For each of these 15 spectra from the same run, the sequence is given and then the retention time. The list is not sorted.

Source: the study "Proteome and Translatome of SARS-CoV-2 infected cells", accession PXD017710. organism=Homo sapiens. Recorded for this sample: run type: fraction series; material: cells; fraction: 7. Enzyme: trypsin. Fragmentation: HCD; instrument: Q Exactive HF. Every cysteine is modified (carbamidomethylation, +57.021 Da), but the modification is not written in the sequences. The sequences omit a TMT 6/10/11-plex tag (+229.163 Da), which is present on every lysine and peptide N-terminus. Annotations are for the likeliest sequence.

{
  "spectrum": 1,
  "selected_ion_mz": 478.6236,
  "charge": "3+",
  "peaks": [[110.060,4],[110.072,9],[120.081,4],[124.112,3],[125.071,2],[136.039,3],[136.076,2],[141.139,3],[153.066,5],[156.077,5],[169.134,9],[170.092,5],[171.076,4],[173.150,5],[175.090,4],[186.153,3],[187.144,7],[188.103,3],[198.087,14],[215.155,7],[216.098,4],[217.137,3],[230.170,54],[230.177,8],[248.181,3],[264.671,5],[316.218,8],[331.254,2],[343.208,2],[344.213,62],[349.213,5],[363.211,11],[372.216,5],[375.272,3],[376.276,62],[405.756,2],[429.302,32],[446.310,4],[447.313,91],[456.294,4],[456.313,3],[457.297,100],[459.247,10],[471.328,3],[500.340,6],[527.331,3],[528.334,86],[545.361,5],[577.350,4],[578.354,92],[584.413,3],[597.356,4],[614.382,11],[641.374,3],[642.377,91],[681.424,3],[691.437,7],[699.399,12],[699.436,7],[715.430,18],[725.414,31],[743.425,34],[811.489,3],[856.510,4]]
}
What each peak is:
| m/z | ion |
|---|---|
| 188.103 | NT-CO internal |
| 198.087 | NT-H2O internal |
| 216.098 | NT internal |
| 230.170 | tag ion |
| 316.218 | a1 |
| 344.213 | b1 |
| 376.276 | y1 |
| 429.302 | a2 |
| 447.313 | y2 |
| 457.297 | b2 |
| 500.340 | a3 |
| 528.334 | b3 |
| 578.354 | y3 |
| 614.382 | a4 |
| 642.377 | b4 |
| 691.437 | y4 |
| 715.430 | a5 |
| 725.414 | b5-H2O |
| 743.425 | b5 |
| 856.510 | b6 |
Candidate: NIANTLMAK, 0.99
Eluted at 75.4 min

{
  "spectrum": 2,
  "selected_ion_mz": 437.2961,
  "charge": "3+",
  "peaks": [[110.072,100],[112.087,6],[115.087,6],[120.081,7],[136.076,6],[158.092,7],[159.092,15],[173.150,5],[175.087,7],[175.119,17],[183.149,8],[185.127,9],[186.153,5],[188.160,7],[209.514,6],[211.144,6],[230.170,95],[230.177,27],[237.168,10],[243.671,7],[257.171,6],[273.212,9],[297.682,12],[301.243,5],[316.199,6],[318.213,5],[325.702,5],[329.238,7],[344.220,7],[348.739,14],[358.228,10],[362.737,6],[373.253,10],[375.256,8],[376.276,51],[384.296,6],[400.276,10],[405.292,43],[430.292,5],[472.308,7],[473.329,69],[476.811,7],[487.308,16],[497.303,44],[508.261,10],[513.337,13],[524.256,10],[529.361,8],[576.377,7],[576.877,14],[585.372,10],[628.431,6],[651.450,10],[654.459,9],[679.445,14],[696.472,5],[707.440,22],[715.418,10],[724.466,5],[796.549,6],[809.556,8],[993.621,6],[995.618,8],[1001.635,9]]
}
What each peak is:
| m/z | ion |
|---|---|
| 112.087 | imm(R-NH3) |
| 230.170 | tag ion |
| 237.168 | y2^2 |
| 297.682 | b3-NH3^2 |
| 358.228 | b1 |
| 362.737 | b4^2 |
| 376.276 | y1 |
| 473.329 | y2 |
| 497.303 | b2-NH3 |
| 696.472 | a4 |
| 707.440 | b4-NH3 |
| 724.466 | b4 |
| 796.549 | y5 |
Candidate: QRPLLPK, 0.98
Eluted at 33.8 min

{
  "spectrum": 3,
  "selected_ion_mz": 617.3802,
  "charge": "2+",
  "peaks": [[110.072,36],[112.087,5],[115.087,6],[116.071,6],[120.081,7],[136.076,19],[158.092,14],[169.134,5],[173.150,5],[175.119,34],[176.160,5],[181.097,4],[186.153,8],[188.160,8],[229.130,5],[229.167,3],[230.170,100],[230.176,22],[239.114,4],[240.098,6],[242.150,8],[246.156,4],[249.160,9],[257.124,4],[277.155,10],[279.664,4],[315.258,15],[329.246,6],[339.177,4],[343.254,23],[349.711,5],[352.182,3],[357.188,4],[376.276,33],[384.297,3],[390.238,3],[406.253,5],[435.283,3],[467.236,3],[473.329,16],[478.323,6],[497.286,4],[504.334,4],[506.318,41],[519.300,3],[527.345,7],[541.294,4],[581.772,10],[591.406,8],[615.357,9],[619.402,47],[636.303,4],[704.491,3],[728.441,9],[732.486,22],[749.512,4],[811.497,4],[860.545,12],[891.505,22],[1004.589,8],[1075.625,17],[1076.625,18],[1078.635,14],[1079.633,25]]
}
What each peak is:
| m/z | ion |
|---|---|
| 112.087 | imm(R-NH3) |
| 136.076 | imm(Y) |
| 158.092 | y1-NH3 |
| 175.119 | y1 |
| 229.130 | y2-NH3 |
| 230.170 | tag ion |
| 246.156 | y2 |
| 315.258 | a1 |
| 343.254 | b1 |
| 357.188 | y3-NH3 |
| 390.238 | YIL internal |
| 478.323 | a2 |
| 506.318 | b2 |
| 591.406 | a3 |
| 615.357 | y5 |
| 619.402 | b3 |
| 704.491 | a4 |
| 728.441 | y6 |
| 732.486 | b4 |
| 860.545 | b5 |
| 891.505 | y7 |
Candidate: LYILQQAR, 0.99
Eluted at 76.2 min

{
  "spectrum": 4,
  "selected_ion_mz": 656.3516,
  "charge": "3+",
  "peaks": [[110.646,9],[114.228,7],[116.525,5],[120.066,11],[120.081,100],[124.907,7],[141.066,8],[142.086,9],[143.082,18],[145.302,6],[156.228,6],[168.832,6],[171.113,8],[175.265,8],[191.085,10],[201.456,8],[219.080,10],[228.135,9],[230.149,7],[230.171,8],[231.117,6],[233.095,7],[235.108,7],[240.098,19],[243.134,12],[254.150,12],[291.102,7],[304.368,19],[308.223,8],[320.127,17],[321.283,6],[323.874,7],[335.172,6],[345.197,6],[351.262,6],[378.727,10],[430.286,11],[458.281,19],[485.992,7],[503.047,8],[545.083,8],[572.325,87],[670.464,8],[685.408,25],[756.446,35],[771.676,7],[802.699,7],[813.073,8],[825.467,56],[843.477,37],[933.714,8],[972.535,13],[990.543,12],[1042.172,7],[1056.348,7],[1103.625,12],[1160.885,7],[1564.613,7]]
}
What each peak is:
| m/z | ion |
|---|---|
| 120.066 | y1 |
| 120.081 | imm(F) |
| 171.113 | VA internal |
| 191.085 | SM-CO internal |
| 219.080 | SM internal |
| 228.135 | IN internal |
| 230.171 | tag ion |
| 233.095 | y2-H2O |
| 235.108 | SF internal |
| 243.134 | IE internal |
| 320.127 | y3-H2O |
| 345.197 | b1 |
| 430.286 | a2 |
| 458.281 | b2 |
| 572.325 | b3 |
| 685.408 | b4 |
| 756.446 | b5 |
| 825.467 | b6-H2O |
| 843.477 | b6 |
| 972.535 | b7-H2O |
| 990.543 | b7 |
| 1103.625 | b8 |
Candidate: DINLASFIEQVAVSMT, 0.99
Eluted at 129.8 min

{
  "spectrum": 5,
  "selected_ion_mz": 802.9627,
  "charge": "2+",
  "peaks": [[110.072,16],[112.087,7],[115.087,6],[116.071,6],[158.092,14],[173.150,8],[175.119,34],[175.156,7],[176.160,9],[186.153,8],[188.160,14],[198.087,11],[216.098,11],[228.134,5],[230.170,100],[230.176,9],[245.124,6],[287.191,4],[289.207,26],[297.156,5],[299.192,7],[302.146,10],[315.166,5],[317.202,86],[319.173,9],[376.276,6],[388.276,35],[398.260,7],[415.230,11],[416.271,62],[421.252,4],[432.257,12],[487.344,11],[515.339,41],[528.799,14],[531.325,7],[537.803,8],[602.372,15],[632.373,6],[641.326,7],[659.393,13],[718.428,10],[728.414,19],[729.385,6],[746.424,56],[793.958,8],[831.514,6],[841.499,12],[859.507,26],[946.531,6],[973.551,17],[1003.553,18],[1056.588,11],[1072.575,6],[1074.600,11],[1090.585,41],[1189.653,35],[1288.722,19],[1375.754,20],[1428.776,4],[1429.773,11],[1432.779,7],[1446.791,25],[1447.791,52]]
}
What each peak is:
| m/z | ion |
|---|---|
| 112.087 | imm(R-NH3) |
| 158.092 | y1-NH3 |
| 175.119 | y1 |
| 198.087 | NT-H2O internal |
| 216.098 | NT internal |
| 228.134 | IN internal |
| 230.170 | tag ion |
| 245.124 | y2-NH3 |
| 289.207 | a1 |
| 297.156 | SIN-H2O internal |
| 302.146 | y3-NH3 |
| 315.166 | SIN internal |
| 317.202 | b1 |
| 319.173 | y3 |
| 388.276 | a2 |
| 398.260 | b2-H2O |
| 415.230 | y4-NH3 |
| 416.271 | b2 |
| 421.252 | y8-H2O^2 |
| 432.257 | y4 |
| 487.344 | a3 |
| 515.339 | b3 |
| 531.325 | y5 |
| 602.372 | b4 |
| 632.373 | y6 |
| 659.393 | b5 |
| 718.428 | a6 |
| 728.414 | b6-H2O |
| 729.385 | y7-NH3 |
| 746.424 | b6 |
| 793.958 | precursor-H2O^2 |
| 831.514 | a7 |
| 841.499 | b7-H2O |
| 859.507 | b7 |
| 946.531 | y9 |
| 973.551 | b8 |
| 1003.553 | y10 |
| 1056.588 | b9-H2O |
| 1072.575 | y11-H2O |
| 1074.600 | b9 |
| 1090.585 | y11 |
| 1189.653 | y12 |
| 1288.722 | y13 |
Candidate: SVVSGSINTVLGSR, 0.99
Eluted at 77.5 min

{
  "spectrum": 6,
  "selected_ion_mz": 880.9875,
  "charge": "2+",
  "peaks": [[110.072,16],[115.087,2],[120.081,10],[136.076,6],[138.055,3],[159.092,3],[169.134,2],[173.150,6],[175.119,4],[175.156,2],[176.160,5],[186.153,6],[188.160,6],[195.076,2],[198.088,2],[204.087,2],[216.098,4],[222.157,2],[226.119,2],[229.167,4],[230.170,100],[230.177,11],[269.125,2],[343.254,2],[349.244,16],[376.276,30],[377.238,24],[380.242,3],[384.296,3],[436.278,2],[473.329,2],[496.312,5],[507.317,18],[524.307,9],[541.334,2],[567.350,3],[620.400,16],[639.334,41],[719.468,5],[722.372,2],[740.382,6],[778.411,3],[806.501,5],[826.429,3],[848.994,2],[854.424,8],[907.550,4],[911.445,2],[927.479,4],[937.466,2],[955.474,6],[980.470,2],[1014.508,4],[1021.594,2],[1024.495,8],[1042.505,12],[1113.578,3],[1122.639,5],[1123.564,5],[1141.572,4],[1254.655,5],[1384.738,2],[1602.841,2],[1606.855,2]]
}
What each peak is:
| m/z | ion |
|---|---|
| 120.081 | imm(F) |
| 198.088 | TN-H2O internal |
| 216.098 | TN internal |
| 230.170 | tag ion |
| 349.244 | a1 |
| 376.276 | y1 |
| 377.238 | b1 |
| 496.312 | a2 |
| 507.317 | y2 |
| 524.307 | b2 |
| 620.400 | y3 |
| 639.334 | b3 |
| 719.468 | y4 |
| 722.372 | b4-H2O |
| 740.382 | b4 |
| 806.501 | y5 |
| 826.429 | a5 |
| 854.424 | b5 |
| 907.550 | y6 |
| 927.479 | a6 |
| 937.466 | b6-H2O |
| 955.474 | b6 |
| 1014.508 | a7 |
| 1021.594 | y7 |
| 1024.495 | b7-H2O |
| 1042.505 | b7 |
| 1113.578 | a8 |
| 1122.639 | y8 |
| 1123.564 | b8-H2O |
| 1141.572 | b8 |
| 1254.655 | b9 |
| 1384.738 | y10 |
Candidate: FFDTNTSVLMK, 0.99
Eluted at 109.8 min

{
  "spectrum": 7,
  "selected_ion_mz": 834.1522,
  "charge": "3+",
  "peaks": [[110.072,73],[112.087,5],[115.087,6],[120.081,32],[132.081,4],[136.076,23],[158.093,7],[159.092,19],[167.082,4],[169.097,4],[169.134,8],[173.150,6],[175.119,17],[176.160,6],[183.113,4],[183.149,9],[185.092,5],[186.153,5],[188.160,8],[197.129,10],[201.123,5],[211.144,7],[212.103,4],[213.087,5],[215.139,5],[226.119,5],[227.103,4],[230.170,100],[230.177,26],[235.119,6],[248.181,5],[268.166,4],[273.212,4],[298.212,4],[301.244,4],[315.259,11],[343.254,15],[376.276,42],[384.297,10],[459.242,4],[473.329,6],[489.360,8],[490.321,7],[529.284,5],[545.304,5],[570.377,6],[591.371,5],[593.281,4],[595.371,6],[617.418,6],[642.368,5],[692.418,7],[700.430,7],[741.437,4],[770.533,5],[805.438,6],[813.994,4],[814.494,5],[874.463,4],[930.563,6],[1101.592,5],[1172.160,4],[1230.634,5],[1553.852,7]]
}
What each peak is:
| m/z | ion |
|---|---|
| 112.087 | imm(R-NH3) |
| 120.081 | imm(F) |
| 158.093 | y1-NH3 |
| 175.119 | y1 |
| 230.170 | tag ion |
| 315.259 | a1 |
| 343.254 | b1 |
| 490.321 | b2 |
| 545.304 | y4 |
| 591.371 | b3 |
| 692.418 | b4 |
| 700.430 | b10^2 |
| 813.994 | b12^2 |
| 814.494 | b12^2 13C |
| 874.463 | y7 |
| 930.563 | b6-NH3 |
| 1101.592 | y9 |
| 1230.634 | y10 |
| 1553.852 | y13 |
Candidate: LFTTVRPLIEVQLSEEQIR, 0.99
Eluted at 125.6 min

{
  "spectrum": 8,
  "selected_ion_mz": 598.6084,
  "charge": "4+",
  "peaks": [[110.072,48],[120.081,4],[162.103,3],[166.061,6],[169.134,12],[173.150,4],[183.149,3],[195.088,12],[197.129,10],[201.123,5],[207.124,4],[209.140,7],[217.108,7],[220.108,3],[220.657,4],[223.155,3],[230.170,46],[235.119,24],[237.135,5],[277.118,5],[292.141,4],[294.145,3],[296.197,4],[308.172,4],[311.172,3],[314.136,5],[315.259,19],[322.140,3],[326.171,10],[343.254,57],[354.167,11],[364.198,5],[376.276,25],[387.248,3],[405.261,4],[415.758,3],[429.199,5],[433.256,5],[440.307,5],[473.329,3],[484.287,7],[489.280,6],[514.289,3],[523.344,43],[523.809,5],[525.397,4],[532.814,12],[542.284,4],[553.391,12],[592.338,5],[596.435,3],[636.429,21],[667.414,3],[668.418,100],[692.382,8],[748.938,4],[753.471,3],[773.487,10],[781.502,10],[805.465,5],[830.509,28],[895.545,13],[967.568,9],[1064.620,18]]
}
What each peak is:
| m/z | ion |
|---|---|
| 110.072 | imm(H) |
| 120.081 | imm(F) |
| 169.134 | PV-CO internal |
| 195.088 | HG internal |
| 197.129 | PV internal |
| 207.124 | HP-CO internal |
| 209.140 | VH-CO internal |
| 230.170 | tag ion |
| 235.119 | HP internal |
| 237.135 | VH internal |
| 292.141 | PHG internal |
| 296.197 | PVV internal |
| 308.172 | GHI internal |
| 311.172 | NPV internal |
| 315.259 | a1 |
| 326.171 | PLD internal |
| 343.254 | b1 |
| 376.276 | y1 |
| 387.248 | y4^2 |
| 415.758 | y5^2 |
| 429.199 | HPHG internal |
| 433.256 | PVVH internal |
| 440.307 | b2 |
| 484.287 | y6^2 |
| 523.344 | y2 |
| 525.397 | a3 |
| 532.814 | y7^2 |
| 542.284 | PHGHI internal |
| 553.391 | b3 |
| 636.429 | y3 |
| 668.418 | b4 |
| 748.938 | y11^2 |
| 773.487 | y4 |
| 781.502 | b5 |
| 830.509 | y5 |
| 895.545 | b6 |
| 967.568 | y6 |
| 1064.620 | y7 |
Candidate: LPLDINPVVHPHGHIFK, 0.99
Eluted at 89.0 min

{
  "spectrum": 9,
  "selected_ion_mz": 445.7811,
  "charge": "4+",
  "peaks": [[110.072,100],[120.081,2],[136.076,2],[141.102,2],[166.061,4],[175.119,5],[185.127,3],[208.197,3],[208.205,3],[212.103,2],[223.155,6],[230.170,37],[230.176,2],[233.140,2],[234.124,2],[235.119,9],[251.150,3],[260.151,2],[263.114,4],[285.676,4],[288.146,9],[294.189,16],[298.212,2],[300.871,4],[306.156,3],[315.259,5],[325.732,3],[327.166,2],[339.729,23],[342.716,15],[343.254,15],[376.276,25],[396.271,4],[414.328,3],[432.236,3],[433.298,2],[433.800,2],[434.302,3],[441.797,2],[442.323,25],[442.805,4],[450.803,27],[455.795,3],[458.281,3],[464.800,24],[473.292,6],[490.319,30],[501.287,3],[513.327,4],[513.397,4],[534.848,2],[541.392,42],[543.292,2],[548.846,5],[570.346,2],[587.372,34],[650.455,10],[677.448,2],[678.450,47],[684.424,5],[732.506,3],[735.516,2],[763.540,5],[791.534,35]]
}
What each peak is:
| m/z | ion |
|---|---|
| 110.072 | imm(H) |
| 212.103 | PN internal |
| 223.155 | HL-CO internal |
| 230.170 | tag ion |
| 235.119 | HP internal |
| 251.150 | HL internal |
| 285.676 | y3-NH3^2 |
| 294.189 | y3^2 |
| 306.156 | HPA internal |
| 315.259 | a1 |
| 339.729 | b4^2 |
| 342.716 | y4^2 |
| 343.254 | b1 |
| 376.276 | y1 |
| 396.271 | b5^2 |
| 414.328 | a2 |
| 442.323 | b2 |
| 455.795 | b6-H2O^2 |
| 464.800 | b6^2 |
| 473.292 | y2-NH3 |
| 490.319 | y2 |
| 513.327 | b7^2 |
| 513.397 | a3 |
| 541.392 | b3 |
| 548.846 | b8^2 |
| 570.346 | y3-NH3 |
| 587.372 | y3 |
| 650.455 | a4 |
| 678.450 | b4 |
| 684.424 | y4 |
| 763.540 | a5 |
| 791.534 | b5 |
Candidate: IVVHLHPAPPNK, 0.99
Eluted at 48.3 min

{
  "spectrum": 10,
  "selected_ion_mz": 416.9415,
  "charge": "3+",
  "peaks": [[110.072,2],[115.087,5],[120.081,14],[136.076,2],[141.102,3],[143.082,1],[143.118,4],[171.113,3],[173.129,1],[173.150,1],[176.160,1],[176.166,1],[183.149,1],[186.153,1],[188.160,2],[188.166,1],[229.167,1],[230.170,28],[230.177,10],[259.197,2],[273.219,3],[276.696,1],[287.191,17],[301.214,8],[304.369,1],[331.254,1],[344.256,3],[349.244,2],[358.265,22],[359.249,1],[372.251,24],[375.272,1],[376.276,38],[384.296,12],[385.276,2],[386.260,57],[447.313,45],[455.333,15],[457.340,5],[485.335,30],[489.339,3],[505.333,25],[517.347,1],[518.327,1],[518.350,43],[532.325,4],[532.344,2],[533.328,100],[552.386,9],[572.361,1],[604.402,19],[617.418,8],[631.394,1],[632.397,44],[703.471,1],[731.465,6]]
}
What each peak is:
| m/z | ion |
|---|---|
| 115.087 | AA-CO internal |
| 120.081 | imm(F) |
| 143.082 | AA internal |
| 143.118 | VA-CO internal |
| 171.113 | VA internal |
| 230.170 | tag ion |
| 259.197 | a1 |
| 287.191 | b1 |
| 358.265 | a2 |
| 359.249 | y1-NH3 |
| 376.276 | y1 |
| 386.260 | b2 |
| 447.313 | y2 |
| 505.333 | a3 |
| 518.350 | y3 |
| 533.328 | b3 |
| 604.402 | a4 |
| 617.418 | y4 |
| 632.397 | b4 |
| 703.471 | a5 |
| 731.465 | b5 |
Candidate: GVFVVAAK, 0.99
Eluted at 73.6 min

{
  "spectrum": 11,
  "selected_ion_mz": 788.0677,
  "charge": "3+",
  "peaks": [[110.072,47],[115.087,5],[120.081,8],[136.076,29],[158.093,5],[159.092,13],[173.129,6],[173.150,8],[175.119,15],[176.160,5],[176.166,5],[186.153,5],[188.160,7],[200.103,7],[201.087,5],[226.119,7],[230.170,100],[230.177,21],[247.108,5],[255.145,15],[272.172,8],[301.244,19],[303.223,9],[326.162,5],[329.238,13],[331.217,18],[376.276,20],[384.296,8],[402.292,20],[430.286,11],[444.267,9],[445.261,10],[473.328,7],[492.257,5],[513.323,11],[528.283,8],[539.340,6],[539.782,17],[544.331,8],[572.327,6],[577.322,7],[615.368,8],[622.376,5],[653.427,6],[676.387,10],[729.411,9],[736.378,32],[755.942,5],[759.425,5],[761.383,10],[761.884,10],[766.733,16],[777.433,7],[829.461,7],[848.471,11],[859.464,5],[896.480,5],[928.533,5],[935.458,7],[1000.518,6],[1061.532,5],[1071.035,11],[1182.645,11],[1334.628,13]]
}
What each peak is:
| m/z | ion |
|---|---|
| 120.081 | imm(F) |
| 136.076 | imm(Y) |
| 158.093 | y1-NH3 |
| 159.092 | imm(W) |
| 175.119 | y1 |
| 230.170 | tag ion |
| 255.145 | y2-NH3 |
| 272.172 | y2 |
| 303.223 | a1 |
| 331.217 | b1 |
| 402.292 | a2 |
| 430.286 | b2 |
| 492.257 | y4 |
| 513.323 | b3-CH4SO |
| 539.782 | y8^2 |
| 577.322 | b3 |
| 676.387 | b4-CH4SO |
| 736.378 | y6 |
| 761.383 | y13^2 |
| 761.884 | y13^2 13C |
| 766.733 | precursor-CH4SO^3 |
| 777.433 | b5-CH4SO |
| 848.471 | b6-CH4SO |
| 1061.532 | y8-NH3 |
| 1334.628 | y11-NH3 |
Candidate: TVM(ox)YTAVGSEWRPFGYPR, 0.99
Eluted at 88.7 min

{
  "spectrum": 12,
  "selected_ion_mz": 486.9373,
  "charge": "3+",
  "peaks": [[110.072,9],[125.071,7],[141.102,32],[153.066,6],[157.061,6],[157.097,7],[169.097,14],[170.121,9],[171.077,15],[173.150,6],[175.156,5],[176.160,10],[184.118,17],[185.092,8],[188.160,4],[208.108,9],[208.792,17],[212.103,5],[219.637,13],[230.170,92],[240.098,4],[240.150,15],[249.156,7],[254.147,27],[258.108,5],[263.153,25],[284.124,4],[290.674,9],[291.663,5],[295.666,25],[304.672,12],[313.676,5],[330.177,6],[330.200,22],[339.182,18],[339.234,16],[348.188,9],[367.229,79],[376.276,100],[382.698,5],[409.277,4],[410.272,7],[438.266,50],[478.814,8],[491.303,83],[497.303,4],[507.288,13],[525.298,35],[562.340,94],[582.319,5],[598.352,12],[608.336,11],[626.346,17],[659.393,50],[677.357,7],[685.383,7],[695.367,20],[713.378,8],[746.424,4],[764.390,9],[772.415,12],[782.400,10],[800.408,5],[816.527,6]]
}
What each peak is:
| m/z | ion |
|---|---|
| 110.072 | imm(H) |
| 141.102 | PA-CO internal |
| 157.097 | SP-CO internal |
| 169.097 | PA internal |
| 184.118 | b1^2 |
| 185.092 | SP internal |
| 219.637 | b2^2 |
| 230.170 | tag ion |
| 254.147 | b3-H2O^2 |
| 263.153 | b3^2 |
| 284.124 | PAD internal |
| 304.672 | b4-H2O^2 |
| 313.676 | b4^2 |
| 330.200 | y4^2 |
| 339.234 | a1 |
| 348.188 | b5-H2O^2 |
| 367.229 | b1 |
| 376.276 | y1 |
| 410.272 | a2 |
| 438.266 | b2 |
| 491.303 | y2 |
| 497.303 | a3 |
| 507.288 | b3-H2O |
| 525.298 | b3 |
| 562.340 | y3 |
| 598.352 | a4 |
| 608.336 | b4-H2O |
| 626.346 | b4 |
| 659.393 | y4 |
| 685.383 | a5 |
| 695.367 | b5-H2O |
| 713.378 | b5 |
| 746.424 | y5 |
| 772.415 | a6 |
| 782.400 | b6-H2O |
| 800.408 | b6 |
Candidate: HASTSSPADK, 0.99
Eluted at 10.5 min

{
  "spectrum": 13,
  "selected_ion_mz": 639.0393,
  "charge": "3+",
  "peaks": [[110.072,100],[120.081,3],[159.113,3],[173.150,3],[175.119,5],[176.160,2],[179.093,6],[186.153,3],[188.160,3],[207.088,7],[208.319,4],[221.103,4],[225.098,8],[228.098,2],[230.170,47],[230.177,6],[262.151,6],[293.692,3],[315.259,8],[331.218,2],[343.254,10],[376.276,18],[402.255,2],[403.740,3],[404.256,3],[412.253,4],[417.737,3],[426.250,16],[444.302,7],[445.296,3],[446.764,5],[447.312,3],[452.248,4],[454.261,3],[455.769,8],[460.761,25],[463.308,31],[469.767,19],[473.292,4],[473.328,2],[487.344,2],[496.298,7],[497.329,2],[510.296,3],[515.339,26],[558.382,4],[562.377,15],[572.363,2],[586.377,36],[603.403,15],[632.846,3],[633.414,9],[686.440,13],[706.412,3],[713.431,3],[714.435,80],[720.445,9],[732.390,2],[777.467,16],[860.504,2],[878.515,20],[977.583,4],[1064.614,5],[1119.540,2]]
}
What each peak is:
| m/z | ion |
|---|---|
| 110.072 | imm(H) |
| 207.088 | HS-H2O internal |
| 225.098 | HS internal |
| 230.170 | tag ion |
| 315.259 | a1 |
| 343.254 | b1 |
| 376.276 | y1 |
| 417.737 | b6-NH3^2 |
| 426.250 | b6^2 |
| 444.302 | b2 |
| 445.296 | y2-H2O |
| 460.761 | b7-H2O^2 |
| 463.308 | y2 |
| 469.767 | b7^2 |
| 487.344 | a3 |
| 497.329 | b3-H2O |
| 510.296 | b8-H2O^2 |
| 515.339 | b3 |
| 558.382 | a4 |
| 562.377 | y3 |
| 586.377 | b4 |
| 632.846 | b11-H2O^2 |
| 633.414 | y4 |
| 686.440 | a5 |
| 714.435 | b5 |
| 720.445 | y5 |
| 777.467 | y6 |
| 860.504 | y7-H2O |
| 878.515 | y7 |
| 977.583 | y8 |
| 1064.614 | y9 |
Candidate: ITAAQHSVTGSAVSK, 0.99
Eluted at 37.2 min

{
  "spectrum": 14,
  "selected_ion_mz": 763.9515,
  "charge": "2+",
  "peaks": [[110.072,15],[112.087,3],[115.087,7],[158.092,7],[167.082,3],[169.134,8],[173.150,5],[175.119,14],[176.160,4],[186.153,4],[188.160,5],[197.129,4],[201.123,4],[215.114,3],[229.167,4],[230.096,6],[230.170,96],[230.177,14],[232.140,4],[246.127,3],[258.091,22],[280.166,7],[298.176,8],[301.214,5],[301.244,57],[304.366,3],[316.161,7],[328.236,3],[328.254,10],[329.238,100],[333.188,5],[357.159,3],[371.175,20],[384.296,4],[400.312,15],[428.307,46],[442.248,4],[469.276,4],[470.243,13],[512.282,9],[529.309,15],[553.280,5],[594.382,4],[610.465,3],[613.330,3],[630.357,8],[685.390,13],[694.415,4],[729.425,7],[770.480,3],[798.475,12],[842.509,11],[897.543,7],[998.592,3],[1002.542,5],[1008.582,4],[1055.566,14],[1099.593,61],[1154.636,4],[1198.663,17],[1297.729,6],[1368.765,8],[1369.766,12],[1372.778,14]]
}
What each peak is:
| m/z | ion |
|---|---|
| 112.087 | imm(R-NH3) |
| 158.092 | y1-NH3 |
| 169.134 | VP-CO internal |
| 175.119 | y1 |
| 197.129 | VP internal |
| 201.123 | VT internal |
| 215.114 | y2-NH3 |
| 230.096 | PC-CO internal |
| 230.170 | tag ion |
| 232.140 | y2 |
| 258.091 | PC internal |
| 280.166 | VTP-H2O internal |
| 298.176 | VTP internal |
| 301.244 | a1 |
| 316.161 | y3-NH3 |
| 329.238 | b1 |
| 333.188 | y3 |
| 357.159 | VPC internal |
| 371.175 | PCL internal |
| 400.312 | a2 |
| 428.307 | b2 |
| 470.243 | VPCL internal |
| 512.282 | y5-NH3 |
| 529.309 | y5 |
| 613.330 | y6-NH3 |
| 630.357 | y6 |
| 685.390 | b4 |
| 729.425 | y7 |
| 770.480 | a5 |
| 798.475 | b5 |
| 842.509 | y8 |
| 897.543 | b6 |
| 998.592 | b7 |
| 1002.542 | y9 |
| 1099.593 | y10 |
| 1198.663 | y11 |
Candidate: VVPCLVTPVTGR, 0.99
Eluted at 87.2 min

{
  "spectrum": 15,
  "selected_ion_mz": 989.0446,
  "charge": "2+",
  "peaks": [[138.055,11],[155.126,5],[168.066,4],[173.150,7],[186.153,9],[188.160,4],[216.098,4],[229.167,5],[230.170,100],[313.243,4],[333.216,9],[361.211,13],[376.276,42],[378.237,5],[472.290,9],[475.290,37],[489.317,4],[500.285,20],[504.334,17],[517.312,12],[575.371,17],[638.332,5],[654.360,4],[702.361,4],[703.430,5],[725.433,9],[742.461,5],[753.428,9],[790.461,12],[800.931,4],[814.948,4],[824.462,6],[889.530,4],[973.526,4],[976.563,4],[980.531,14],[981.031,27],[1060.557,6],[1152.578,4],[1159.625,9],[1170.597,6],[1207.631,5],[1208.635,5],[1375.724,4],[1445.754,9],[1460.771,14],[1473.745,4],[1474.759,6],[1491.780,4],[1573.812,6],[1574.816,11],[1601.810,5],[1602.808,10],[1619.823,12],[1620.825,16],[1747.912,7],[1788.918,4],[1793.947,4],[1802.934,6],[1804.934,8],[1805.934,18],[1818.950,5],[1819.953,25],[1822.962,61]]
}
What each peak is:
| m/z | ion |
|---|---|
| 230.170 | tag ion |
| 333.216 | a1 |
| 361.211 | b1 |
| 376.276 | y1 |
| 489.317 | a2 |
| 500.285 | b2-NH3 |
| 504.334 | y2 |
| 517.312 | b2 |
| 575.371 | y3 |
| 654.360 | b4-NH3 |
| 703.430 | y4 |
| 753.428 | b5-NH3 |
| 790.461 | y5 |
| 824.462 | b6-NH3 |
| 889.530 | y6 |
| 976.563 | y7 |
| 980.531 | precursor-NH3^2 |
| 981.031 | precursor-NH3^2 13C |
| 1170.597 | b9-NH3 |
| 1207.631 | y9 |
| 1208.635 | y9 13C |
| 1445.754 | a12 |
| 1460.771 | y12 |
| 1473.745 | b12 |
| 1474.759 | b12 13C |
| 1573.812 | a13 |
| 1574.816 | a13 13C |
| 1601.810 | b13 |
Candidate: MRPGVACSVSQAQK, 0.99
Eluted at 31.9 min